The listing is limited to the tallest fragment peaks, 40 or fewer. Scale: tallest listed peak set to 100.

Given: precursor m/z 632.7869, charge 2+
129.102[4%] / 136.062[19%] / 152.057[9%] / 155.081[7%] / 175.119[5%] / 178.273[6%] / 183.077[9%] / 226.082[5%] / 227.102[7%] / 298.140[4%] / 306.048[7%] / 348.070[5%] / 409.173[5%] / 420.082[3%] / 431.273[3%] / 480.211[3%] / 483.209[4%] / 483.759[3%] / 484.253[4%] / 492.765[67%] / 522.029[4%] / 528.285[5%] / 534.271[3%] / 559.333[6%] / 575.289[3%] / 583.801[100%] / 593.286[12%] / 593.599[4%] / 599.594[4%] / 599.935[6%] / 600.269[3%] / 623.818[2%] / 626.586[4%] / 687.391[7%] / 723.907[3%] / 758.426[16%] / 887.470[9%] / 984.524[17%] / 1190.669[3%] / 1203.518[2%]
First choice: [+42.0106]-S[+79.9663]APEAQQQKR
Estimated probability: 99%
Modifications: acetylation on the N-terminus and phosphorylation on S1
Molecular formula: C48H82N17O21P
Error: -1.3 ppm
Observed mass: 1263.559 Da
Peak labels: y1+ = 175.119 | b2-H3PO4+ = 183.077 | int(PE) = 227.102 | int(APE) = 298.140 | b4-H3PO4+ = 409.173 | y3+ = 431.273 | b5-H3PO4+ = 480.211 | y8-H2O++ = 483.759 | y8-NH3++ = 484.253 | y8++ = 492.765 | y9++ = 528.285 | y4+ = 559.333 | precursor-H3PO4++ = 583.801 | y5+ = 687.391 | y6+ = 758.426 | y7+ = 887.470 | y8+ = 984.524

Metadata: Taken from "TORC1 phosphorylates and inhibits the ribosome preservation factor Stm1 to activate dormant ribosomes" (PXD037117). Species listed for the study: Saccharomyces cerevisiae and Homo sapiens. Sample details: extract: phosphopeptides (Fe(III)-IMAC enrichment). The experiment used Orbitrap Fusion Lumos as its mass spectrometer.